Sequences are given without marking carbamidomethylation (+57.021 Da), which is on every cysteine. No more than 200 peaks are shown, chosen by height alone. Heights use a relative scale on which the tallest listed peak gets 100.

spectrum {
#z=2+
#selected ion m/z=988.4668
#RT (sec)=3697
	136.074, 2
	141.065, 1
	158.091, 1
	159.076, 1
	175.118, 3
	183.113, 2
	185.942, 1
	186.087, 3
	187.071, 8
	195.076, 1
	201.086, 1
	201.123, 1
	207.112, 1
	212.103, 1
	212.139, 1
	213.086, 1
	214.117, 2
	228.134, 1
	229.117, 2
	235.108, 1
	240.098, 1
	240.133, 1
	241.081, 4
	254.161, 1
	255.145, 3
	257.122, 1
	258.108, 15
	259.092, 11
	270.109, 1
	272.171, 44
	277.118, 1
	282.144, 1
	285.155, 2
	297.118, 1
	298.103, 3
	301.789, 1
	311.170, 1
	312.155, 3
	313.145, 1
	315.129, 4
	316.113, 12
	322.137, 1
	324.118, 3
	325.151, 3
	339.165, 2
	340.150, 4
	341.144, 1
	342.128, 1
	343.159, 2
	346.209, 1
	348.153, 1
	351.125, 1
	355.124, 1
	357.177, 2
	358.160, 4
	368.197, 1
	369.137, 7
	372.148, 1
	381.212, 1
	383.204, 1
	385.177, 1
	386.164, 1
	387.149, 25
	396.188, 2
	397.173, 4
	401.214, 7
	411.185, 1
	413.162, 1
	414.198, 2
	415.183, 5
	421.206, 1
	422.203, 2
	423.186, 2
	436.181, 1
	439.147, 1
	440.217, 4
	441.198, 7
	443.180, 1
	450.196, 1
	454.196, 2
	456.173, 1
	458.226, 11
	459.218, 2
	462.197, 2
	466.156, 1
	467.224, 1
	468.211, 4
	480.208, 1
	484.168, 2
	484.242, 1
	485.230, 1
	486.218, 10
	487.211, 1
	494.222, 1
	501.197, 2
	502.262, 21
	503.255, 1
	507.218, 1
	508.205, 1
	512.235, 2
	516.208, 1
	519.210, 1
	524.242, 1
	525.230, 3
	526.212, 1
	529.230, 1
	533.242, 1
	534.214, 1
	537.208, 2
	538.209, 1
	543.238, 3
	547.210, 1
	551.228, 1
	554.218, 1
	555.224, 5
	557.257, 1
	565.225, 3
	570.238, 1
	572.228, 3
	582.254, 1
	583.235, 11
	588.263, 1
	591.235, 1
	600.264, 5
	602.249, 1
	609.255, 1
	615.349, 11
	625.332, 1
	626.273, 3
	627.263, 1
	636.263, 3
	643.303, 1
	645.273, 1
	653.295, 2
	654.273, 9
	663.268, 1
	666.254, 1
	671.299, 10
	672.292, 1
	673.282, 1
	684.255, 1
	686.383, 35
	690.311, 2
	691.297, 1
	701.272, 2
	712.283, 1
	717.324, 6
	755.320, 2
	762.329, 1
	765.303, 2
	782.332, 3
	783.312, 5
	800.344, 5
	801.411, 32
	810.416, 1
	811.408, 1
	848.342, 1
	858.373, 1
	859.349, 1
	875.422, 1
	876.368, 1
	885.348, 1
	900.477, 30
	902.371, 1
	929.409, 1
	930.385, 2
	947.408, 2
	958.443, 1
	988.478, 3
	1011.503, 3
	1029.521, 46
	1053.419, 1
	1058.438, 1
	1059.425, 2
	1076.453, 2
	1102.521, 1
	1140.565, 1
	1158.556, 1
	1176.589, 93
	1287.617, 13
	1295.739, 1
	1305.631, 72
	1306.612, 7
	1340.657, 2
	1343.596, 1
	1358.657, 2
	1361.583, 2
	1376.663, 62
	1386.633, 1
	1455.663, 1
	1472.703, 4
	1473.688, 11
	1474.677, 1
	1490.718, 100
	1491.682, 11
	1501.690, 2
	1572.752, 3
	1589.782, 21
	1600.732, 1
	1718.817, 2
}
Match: AGEEVNAEFEVDAITEPR, 99%
Modifications: none
Mass error: +1.0 ppm
Share of listed intensity explained: 83%
Protein match: Peptide hydrolase (SMACR_01180, A0A8S8ZSW9)
Position in protein: 217-234
Protein's organism: Sordaria macrospora
Residues whose order the peaks leave open: A1-E3
Labelled peaks:
175.118  y1
272.171  y2
401.214  y3
502.262  y4
615.349  y5
686.383  y6
801.411  y7
900.477  y8
1029.521  y9
1176.589  y10
1305.631  y11
1376.663  y12
1490.718  y13
1589.782  y14
1718.817  y15
258.108  b3
387.149  b4
486.218  b5
600.264  b6
671.299  b7
800.344  b8
947.408  b9
1076.453  b10
1361.583  b13
158.091  y1-NH3
254.161  y2-H2O
255.145  y2-NH3
383.204  y3-H2O
485.230  y4-NH3
1011.503  y9-H2O
1287.617  y11-H2O
1358.657  y12-H2O
1472.703  y13-H2O
1473.688  y13-NH3
1572.752  y14-NH3
240.098  b3-H2O
369.137  b4-H2O
468.211  b5-H2O
582.254  b6-H2O
583.235  b6-NH3
653.295  b7-H2O
654.273  b7-NH3
782.332  b8-H2O
783.312  b8-NH3
929.409  b9-H2O
930.385  b9-NH3
1058.438  b10-H2O
1059.425  b10-NH3
458.226  a5
643.303  a7
159.076  int(GE-CO)
186.087  int(NA)
187.071  int(GE)
201.086  int(AE)
201.123  int(EV-CO)
214.117  int(VN)
229.117  int(EV)
241.081  int(EE-H2O)
259.092  int(EE)
277.118  int(EF)
285.155  int(VNA)
297.118  int(NAE-H2O)
298.103  int(GEE-H2O)
315.129  int(NAE)
316.113  int(GEE)
325.151  int(EVN-H2O)
340.150  int(EEV-H2O)
343.159  int(EVN)
348.153  int(AEF)
358.160  int(EEV)
414.198  int(EVNA)
415.183  int(GEEV)
462.197  int(NAEF)

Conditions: Sample source (organism): Sordaria macrospora. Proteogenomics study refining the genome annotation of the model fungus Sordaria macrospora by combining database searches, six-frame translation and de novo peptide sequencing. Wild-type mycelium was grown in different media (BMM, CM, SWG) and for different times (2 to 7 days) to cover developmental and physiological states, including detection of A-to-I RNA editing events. Sample details: strain: R19027 (wild type); genotype: wild type; genome: PRJNA391581; material: mycelium; time: 7 days; medium: BMM liquid medium; method: trypsin digestion, pH 8. The peptides come from proteins digested with trypsin.